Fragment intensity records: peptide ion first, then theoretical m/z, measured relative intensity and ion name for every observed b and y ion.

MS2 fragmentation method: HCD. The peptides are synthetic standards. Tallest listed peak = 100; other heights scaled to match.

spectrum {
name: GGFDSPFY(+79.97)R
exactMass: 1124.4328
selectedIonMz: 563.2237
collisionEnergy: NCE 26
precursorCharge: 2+
mz           I            ion
662.270      100          y4
749.302      55           y5
864.329      43           y6
464.178      17           b5
377.146      16           b4
262.119      15           b3
331.639      9            y4^2
565.217      8            y3
506.202      7            y7^2
375.155      6            y5^2
534.713      4            y8^2
175.119      3            y1
115.050      1            b2
1011.397     1            y7
}

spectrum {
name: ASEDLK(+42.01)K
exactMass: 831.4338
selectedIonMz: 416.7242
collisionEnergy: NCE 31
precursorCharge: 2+
mz           I            ion
317.218      100          y2
147.113      85           y1
545.329      85           y4
674.372      83           y5
761.404      61           y6
159.076      49           b2
430.302      36           y3
}

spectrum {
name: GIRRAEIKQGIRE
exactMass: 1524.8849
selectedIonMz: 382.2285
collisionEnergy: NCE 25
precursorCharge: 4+
mz           I            ion
462.791      100          b8^2
342.201      84           b6^2
474.267      73           y4
398.743      47           b7^2
351.549      44           b9^3
304.162      18           y2
602.326      13           y5
417.246      11           y3
301.666      9            y5^2
370.556      7            b10^3
242.161      5            b4^2
308.863      5            b8^3
148.060      4            y1
327.214      4            b3
365.714      4            y6^2
408.251      4            b11^3
422.256      4            y7^2
237.637      2            y4^2
}

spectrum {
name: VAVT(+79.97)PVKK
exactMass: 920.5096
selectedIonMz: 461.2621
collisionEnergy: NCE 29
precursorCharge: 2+
mz           I            ion
171.113      100          b2
471.329      97           y4
822.448      91           y7
751.411      85           y6
411.728      80           y7^2
376.209      36           y6^2
147.113      27           y1
652.343      27           y5
275.208      20           y2
270.181      7            b3
326.675      4            y5^2
374.276      4            y3
451.195      3            b4
548.248      3            b5
775.411      3            b7
647.316      2            b6
}

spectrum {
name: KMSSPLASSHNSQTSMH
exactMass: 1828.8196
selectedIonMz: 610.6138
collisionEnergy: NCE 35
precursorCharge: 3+
mz           I            ion
156.077      100          y1
698.817      28           y13^2
690.288      16           y6
287.117      15           y2
804.331      15           y7
785.849      11           y15^2
374.149      9            y3
1115.453     9            y10
260.143      8            b2
471.198      8            y8^2
593.749      8            y11^2
475.197      7            y4
851.370      7            y16^2
742.333      6            y14^2
941.389      6            y8
1186.491     6            y11
1028.421     5            y9
434.207      4            b4
558.230      4            y10^2
570.777      4            b11^2
889.445      4            b9
347.175      3            b3
513.755      3            b10^2
514.714      3            y9^2
614.293      3            b12^2
644.344      3            b6
650.291      3            y12^2
715.381      3            b7
531.260      2            b5
603.255      2            y5
678.322      2            b13^2
728.846      2            b14^2
772.362      2            b15^2
802.413      2            b8
1299.575     1            y12
}

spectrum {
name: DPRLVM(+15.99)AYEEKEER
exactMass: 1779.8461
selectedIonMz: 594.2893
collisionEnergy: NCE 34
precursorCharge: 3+
mz           I            ion
304.162      100          y2
690.342      89           y5
433.204      83           y3
561.299      83           y4
819.384      83           y6
175.119      67           y1
364.692      56           b6^2
345.674      39           y5^2
281.153      33           y4^2
491.727      33           y7^2
400.210      17           b7^2
581.341      17           b5
799.413      17           b7
982.448      17           y7
291.174      11           b5^2
482.272      11           b4
527.246      11           y8^2
1053.485     11           y8
369.188      6            b3
728.376      6            b6
}